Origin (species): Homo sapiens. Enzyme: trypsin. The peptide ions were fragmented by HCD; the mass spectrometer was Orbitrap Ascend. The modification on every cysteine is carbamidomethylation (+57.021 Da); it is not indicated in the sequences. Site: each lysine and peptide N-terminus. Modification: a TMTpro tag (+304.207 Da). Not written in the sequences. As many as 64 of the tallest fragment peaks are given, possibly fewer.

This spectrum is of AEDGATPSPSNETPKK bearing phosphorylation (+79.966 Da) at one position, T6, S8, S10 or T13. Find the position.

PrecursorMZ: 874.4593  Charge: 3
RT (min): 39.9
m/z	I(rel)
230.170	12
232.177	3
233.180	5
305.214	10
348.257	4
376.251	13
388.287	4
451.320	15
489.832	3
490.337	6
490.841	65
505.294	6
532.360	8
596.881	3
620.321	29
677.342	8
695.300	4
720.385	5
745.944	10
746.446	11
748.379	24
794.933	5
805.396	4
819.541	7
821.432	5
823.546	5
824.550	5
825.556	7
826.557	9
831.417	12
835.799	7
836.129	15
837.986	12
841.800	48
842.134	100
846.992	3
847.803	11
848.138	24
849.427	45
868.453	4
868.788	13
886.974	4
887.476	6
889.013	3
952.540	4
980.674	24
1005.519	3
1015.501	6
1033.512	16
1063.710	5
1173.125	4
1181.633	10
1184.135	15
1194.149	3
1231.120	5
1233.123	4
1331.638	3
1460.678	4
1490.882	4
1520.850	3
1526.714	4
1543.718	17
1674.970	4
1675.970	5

ion(s): b11 at 1331.638 and b12 at 1460.678 | fits: T13 | does not fit: S10. The signal assigned to y8(2+) at 794.933, b8 at 1033.512 and b12 at 1460.678 is compatible with T13 and not with S8. Supporting ion data: y8(2+) at 794.933, b6 at 849.427 and b8 at 1033.512. Fit: T13, not T6. The modified site is T13, giving AEDGATPSPSNET[Phospho]PKK.

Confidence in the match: 0.99
Peak assignments: 305.214 = intact tag | 348.257 = a1 | 376.251 = b1 | 451.320 = y1 | 490.841 = y3(2+) | 505.294 = b2 | 532.360 = y4-98(2+) | 596.881 = y5-98(2+) | 620.321 = b3 | 677.342 = b4 | 720.385 = a5 | 745.944 = y8-98(2+) | 746.446 = y8-98(2+) isotope | 748.379 = b5 | 794.933 = y8(2+) | 821.432 = a6 | 831.417 = b6-18 | 837.986 = y10-98(2+) | 841.800 = prec-98(3+) | 842.134 = prec-98(3+) isotope | 849.427 = b6 | 868.453 = prec-18(3+) | 868.788 = prec-17(3+) | 886.974 = y10(2+) | 887.476 = y10(2+) isotope | 952.540 = y13-98(2+) | 980.674 = y3 | 1005.519 = a8 | 1015.501 = b8-18 | 1033.512 = b8 | 1063.710 = y4-98 | 1331.638 = b11 | 1460.678 = b12 | 1490.882 = y8-98 | 1543.718 = b13-98 | 1674.970 = y10-98 | 1675.970 = y10-98 isotope